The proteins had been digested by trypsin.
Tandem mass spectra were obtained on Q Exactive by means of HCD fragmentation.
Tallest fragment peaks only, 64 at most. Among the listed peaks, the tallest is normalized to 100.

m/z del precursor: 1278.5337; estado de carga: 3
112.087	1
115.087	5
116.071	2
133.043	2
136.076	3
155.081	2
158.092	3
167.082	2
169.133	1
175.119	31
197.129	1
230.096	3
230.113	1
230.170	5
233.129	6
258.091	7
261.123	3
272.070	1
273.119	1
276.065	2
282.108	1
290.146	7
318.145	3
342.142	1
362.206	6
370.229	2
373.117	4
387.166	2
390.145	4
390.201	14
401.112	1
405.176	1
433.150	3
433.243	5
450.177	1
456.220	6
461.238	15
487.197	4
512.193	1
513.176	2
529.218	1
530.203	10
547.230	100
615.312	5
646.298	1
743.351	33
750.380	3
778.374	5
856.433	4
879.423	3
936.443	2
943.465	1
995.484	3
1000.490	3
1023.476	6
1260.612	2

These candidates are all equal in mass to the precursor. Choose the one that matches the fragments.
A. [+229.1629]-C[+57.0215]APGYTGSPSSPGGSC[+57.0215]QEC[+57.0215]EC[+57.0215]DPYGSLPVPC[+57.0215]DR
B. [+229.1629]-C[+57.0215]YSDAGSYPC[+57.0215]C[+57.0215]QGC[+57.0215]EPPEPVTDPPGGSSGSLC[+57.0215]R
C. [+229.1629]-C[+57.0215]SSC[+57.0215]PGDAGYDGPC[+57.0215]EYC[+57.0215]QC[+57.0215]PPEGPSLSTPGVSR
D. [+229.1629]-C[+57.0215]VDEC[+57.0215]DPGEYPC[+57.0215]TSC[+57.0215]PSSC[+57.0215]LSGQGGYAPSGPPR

Answer: A, [+229.1629]-C[+57.0215]APGYTGSPSSPGGSC[+57.0215]QEC[+57.0215]EC[+57.0215]DPYGSLPVPC[+57.0215]DR.

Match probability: 0.99
Ion assignments:
- y4, 547.23
- y6, 743.35
- y1, 175.12
- b2, 461.24
- b1, 390.20
- y4-NH3, 530.20
- int. PC[+57.0215], 258.09
- y2, 290.15
- int. PY-CO, 233.13
- b8, 1023.48
- a1, 362.21
- cleaved tag, 230.17
- a2, 433.24
- b4, 615.31
- b5, 778.37
- y7, 856.43
- int. C[+57.0215]DP, 373.12
- Imm-Y, 136.08
- int. PC[+57.0215]-CO, 230.10
- a5, 750.38
- b6, 879.42
- y1-NH3, 158.09
- a8, 995.48
- int. PGY, 318.15
- y9, 1000.49
- int. PY, 261.12
- y3-NH3, 433.15
- Imm-C(cam), 133.04
- int. C[+57.0215]D, 276.07
- y11, 1260.61
- b7, 936.44
- int. PG, 155.08
- Imm-R-NH3, 112.09
- y2-NH3, 273.12
- int. PV-CO, 169.13
- y4-H2O, 529.22
- int. PYGS, 405.18
- y3, 450.18
- y5, 646.30
- y8, 943.47
- int. PV, 197.13